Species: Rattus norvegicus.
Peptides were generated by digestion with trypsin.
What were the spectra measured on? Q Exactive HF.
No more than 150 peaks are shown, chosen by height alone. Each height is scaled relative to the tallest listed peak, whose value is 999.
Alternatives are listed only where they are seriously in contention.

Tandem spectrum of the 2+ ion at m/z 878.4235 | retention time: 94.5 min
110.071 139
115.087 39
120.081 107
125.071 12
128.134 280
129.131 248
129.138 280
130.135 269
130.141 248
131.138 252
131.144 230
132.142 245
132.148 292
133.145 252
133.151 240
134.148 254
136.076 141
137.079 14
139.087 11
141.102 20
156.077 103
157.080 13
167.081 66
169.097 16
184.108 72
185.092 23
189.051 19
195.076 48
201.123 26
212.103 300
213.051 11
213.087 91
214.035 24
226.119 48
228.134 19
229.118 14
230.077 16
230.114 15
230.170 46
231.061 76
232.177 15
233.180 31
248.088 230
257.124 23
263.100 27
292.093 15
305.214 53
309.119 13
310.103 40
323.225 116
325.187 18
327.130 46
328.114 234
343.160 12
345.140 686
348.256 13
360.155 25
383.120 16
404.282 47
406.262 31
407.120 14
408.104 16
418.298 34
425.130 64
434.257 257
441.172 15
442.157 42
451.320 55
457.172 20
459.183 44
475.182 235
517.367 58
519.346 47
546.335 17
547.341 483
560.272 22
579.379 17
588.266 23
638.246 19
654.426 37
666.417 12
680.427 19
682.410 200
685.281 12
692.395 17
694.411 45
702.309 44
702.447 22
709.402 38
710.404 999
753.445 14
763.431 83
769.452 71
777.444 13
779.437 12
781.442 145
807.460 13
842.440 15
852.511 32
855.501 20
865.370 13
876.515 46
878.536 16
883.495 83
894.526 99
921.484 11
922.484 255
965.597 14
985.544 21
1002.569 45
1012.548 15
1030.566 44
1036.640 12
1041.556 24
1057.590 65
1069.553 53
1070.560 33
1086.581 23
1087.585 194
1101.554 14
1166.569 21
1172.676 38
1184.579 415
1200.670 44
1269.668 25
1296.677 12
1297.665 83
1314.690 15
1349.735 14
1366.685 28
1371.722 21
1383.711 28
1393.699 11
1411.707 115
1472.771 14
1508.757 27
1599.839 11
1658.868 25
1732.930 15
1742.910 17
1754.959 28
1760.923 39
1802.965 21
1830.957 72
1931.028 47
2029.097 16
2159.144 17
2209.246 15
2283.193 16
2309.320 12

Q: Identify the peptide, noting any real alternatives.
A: (tmtpro)-ELYPDFDLNPND
How sure: 99%

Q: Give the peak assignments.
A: 710.404 b3, 345.140 y3, 547.341 b2, 1184.579 b7, 212.103 int(NP), 132.148 reporter ion, 129.138 reporter ion, 128.134 reporter ion, 130.135 reporter ion, 434.257 b1, 922.484 b5, 134.148 reporter ion, 133.145 reporter ion, 131.138 reporter ion, 129.131 reporter ion, 130.141 reporter ion, 132.142 reporter ion, 133.151 reporter ion, 475.182 int(PDFD), 328.114 y3-NH3, 131.144 reporter ion, 248.088 y2, 682.410 a3, 136.076 immonium Y, 1411.707 b9, 120.081 immonium F, 213.087 int(PD), 1297.665 b8, 231.061 y2-NH3, 184.108 int(NP-CO), 1069.553 b6, 305.214 cleaved tag, 519.346 a2, 327.130 y3-H2O, 459.183 y4, 702.309 int(PDFDLN), 442.157 y4-NH3, 1070.560 b6 M+1, 406.262 a1, 1383.711 a9, 1508.757 b10, 263.100 int(DF), 201.123 int(DL-CO), 360.155 int(PDF), 1269.668 a8, 1041.556 a6, 185.092 int(PD-CO), 588.266 int(PDFDL), 1166.569 b7-H2O, 228.134 int(LN), 325.187 int(LNP), 692.395 b3-H2O, 230.077 y2-H2O, 441.172 y4-H2O, 229.118 int(DL), 137.079 immonium Y M+1, 807.460 b4, 343.160 int(DLN), 1393.699 b9-H2O

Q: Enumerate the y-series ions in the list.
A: y2, y3 and y4.

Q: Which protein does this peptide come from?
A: DNA repair protein SWI5 homolog (Swi5, Q63ZV7), residues 78 to 89; the same sequence is also encoded elsewhere (other genes: 1).

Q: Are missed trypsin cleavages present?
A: There are none.